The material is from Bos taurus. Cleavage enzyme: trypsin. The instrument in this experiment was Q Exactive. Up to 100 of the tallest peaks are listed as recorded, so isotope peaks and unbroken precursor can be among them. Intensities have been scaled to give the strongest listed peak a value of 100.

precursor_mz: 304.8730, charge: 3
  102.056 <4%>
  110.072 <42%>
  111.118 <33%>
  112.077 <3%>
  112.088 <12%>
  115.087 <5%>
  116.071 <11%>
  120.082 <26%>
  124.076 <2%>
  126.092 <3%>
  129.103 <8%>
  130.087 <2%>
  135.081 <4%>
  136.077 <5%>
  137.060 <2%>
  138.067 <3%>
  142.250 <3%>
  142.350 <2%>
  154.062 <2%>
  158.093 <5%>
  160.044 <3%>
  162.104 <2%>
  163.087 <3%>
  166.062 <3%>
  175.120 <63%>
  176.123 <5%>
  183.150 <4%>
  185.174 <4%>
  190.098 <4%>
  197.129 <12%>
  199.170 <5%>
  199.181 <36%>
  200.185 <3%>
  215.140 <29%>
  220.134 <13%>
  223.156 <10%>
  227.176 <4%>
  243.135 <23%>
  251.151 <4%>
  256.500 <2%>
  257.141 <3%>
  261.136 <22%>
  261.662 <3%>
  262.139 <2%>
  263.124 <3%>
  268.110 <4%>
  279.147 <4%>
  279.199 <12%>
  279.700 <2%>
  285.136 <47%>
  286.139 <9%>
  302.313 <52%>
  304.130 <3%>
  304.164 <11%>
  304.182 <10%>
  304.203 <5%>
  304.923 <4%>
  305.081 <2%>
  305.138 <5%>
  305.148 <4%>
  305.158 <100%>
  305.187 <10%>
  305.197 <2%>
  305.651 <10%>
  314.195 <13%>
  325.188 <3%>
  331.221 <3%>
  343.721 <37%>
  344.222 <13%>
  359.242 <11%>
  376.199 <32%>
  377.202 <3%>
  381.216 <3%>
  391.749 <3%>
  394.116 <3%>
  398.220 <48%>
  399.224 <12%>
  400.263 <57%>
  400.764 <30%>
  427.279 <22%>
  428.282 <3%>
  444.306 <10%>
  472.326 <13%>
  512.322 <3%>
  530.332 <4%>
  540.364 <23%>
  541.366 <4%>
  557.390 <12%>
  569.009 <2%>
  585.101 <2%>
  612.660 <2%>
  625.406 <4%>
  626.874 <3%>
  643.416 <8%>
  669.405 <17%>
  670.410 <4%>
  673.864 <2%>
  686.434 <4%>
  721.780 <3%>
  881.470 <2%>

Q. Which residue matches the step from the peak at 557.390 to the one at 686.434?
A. The distance between the peaks is 129.044, which fits the residue mass of glutamate (E), 129.043.

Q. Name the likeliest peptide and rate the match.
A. LLELIRR
How sure: almost certain
Other contenders: nothing close

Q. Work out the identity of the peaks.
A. 175.120 [y1], 331.221 [y2], 444.306 [y3], 557.390 [y4], 279.199 [y4++], 686.434 [y5], 343.721 [y5++], 400.263 [y6++], 227.176 [b2], 158.093 [y1-NH3], 314.195 [y2-NH3], 427.279 [y3-NH3], 540.364 [y4-NH3], 669.405 [y5-NH3], 391.749 [y6-NH3++], 199.181 [a2], 512.322 [internal ELIR], 102.056 [imm. E], 112.088 [imm. R-NH3], 176.123 [y1 isotope], 200.185 [a2 isotope], 279.700 [y4++ isotope], 344.222 [y5++ isotope], 400.764 [y6++ isotope], 428.282 [y3-NH3 isotope], 541.366 [y4-NH3 isotope], 670.410 [y5-NH3 isotope]

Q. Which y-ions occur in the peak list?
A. y1, y2, y3, y4, y5 and y6.